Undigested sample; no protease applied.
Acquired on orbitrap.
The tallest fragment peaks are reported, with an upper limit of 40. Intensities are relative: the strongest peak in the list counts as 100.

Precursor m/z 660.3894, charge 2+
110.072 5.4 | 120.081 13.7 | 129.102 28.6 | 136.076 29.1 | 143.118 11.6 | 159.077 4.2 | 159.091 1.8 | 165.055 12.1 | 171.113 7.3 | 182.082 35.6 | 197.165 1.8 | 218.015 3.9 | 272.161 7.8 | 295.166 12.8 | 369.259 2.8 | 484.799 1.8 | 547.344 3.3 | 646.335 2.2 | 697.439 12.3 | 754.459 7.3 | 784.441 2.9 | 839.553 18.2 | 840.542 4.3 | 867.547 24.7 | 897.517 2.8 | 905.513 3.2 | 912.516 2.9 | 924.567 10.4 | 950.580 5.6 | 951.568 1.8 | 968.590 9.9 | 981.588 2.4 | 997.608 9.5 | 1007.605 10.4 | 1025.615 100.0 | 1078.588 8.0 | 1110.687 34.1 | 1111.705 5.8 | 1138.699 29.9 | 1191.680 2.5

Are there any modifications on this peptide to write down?
No, none.

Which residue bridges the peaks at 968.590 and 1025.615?
The gap comes to 57.025. The residue that fits is glycine (G), residue mass 57.021.

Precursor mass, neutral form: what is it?
Mass (neutral) 1318.764 Da, computed as (m/z − 1.00728) × 2.

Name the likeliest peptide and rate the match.
1. KILRADGITGLY: 99%

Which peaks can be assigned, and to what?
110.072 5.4 ? | 120.081 13.7 ? | 129.102 28.6 ? | 136.076 29.1 imm. Y | 143.118 11.6 internal-GI-CO | 159.077 4.2 internal-TG | 159.091 1.8 ? | 165.055 12.1 ? | 171.113 7.3 internal-GI | 182.082 35.6 y1 | 197.165 1.8 ? | 218.015 3.9 ? | 272.161 7.8 internal-GIT | 295.166 12.8 y2 | 369.259 2.8 ? | 484.799 1.8 b9^2+ | 547.344 3.3 ? | 646.335 2.2 ? | 697.439 12.3 b6 | 754.459 7.3 b7 | 784.441 2.9 ? | 839.553 18.2 a8 | 840.542 4.3 ? | 867.547 24.7 b8 | 897.517 2.8 ? | 905.513 3.2 ? | 912.516 2.9 ? | 924.567 10.4 ? | 950.580 5.6 b9-H2O | 951.568 1.8 b9-NH3 | 968.590 9.9 b9 | 981.588 2.4 ? | 997.608 9.5 ? | 1007.605 10.4 b10-H2O | 1025.615 100.0 b10 | 1078.588 8.0 y10 | 1110.687 34.1 ? | 1111.705 5.8 ? | 1138.699 29.9 b11 | 1191.680 2.5 y11

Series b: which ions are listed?
b6, b7, b8, b9, b10 and b11.